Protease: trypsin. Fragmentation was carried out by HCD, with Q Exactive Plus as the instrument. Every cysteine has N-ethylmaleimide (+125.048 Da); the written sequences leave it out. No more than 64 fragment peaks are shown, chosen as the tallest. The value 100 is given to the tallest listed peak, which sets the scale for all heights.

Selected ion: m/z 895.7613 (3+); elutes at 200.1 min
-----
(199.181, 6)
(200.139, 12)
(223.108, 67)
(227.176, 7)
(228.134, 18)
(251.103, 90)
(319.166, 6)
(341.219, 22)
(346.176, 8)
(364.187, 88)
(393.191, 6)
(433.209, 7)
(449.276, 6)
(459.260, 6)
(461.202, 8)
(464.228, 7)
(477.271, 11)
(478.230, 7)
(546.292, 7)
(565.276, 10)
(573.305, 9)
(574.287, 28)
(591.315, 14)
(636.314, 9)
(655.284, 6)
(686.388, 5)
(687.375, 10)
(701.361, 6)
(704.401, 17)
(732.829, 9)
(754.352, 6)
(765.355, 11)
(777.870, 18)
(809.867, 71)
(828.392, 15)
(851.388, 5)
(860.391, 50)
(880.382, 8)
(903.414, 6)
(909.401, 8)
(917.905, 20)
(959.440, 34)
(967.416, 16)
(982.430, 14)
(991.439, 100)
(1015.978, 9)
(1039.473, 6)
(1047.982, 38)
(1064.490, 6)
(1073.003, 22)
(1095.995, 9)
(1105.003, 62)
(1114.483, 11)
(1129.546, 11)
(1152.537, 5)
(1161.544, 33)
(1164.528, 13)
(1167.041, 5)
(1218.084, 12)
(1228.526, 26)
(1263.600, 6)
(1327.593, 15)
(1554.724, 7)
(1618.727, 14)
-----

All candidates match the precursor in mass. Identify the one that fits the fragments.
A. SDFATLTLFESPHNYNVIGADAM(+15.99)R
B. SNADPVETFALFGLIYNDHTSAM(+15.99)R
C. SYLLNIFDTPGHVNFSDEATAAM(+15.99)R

SYLLNIFDTPGHVNFSDEATAAM(+15.99)R, candidate C.

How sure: high, 99%
Peaks accounted for:
199.181,int. LL-CO
200.139,int. LN-CO
223.108,a2
227.176,int. LL
228.134,int. LN
251.103,b2
341.219,int. LLN
346.176,b3-H2O
364.187,b3
393.191,y3
449.276,a4
459.260,b4-H2O
461.202,int. FDTP
464.228,y4
477.271,b4
565.276,y5
573.305,b5-H2O
574.287,b5-NH3
591.315,b5
636.314,y6
686.388,b6-H2O
687.375,b6-NH3
701.361,y7-CH4SO
704.401,b6
732.829,y13²⁺
765.355,y7
777.870,y15-CH4SO²⁺
809.867,y15²⁺
828.392,y16-CH4SO²⁺
851.388,y16-H2O²⁺
860.391,y16²⁺
880.382,y8
903.414,y9-CH4SO
917.905,y17²⁺
959.440,y18-CH4SO²⁺
967.416,y9
982.430,y18-H2O²⁺
991.439,y18²⁺
1015.978,y19-CH4SO²⁺
1039.473,y19-NH3²⁺
1047.982,y19²⁺
1073.003,y20-CH4SO²⁺
1095.995,y20-H2O²⁺
1105.003,y20²⁺
1114.483,y10
1129.546,y21-CH4SO²⁺
1152.537,y21-H2O²⁺
1161.544,y21²⁺
1164.528,y11-CH4SO
1218.084,y22²⁺
1228.526,y11
1263.600,y12-CH4SO
1327.593,y12
1554.724,y15-CH4SO
1618.727,y15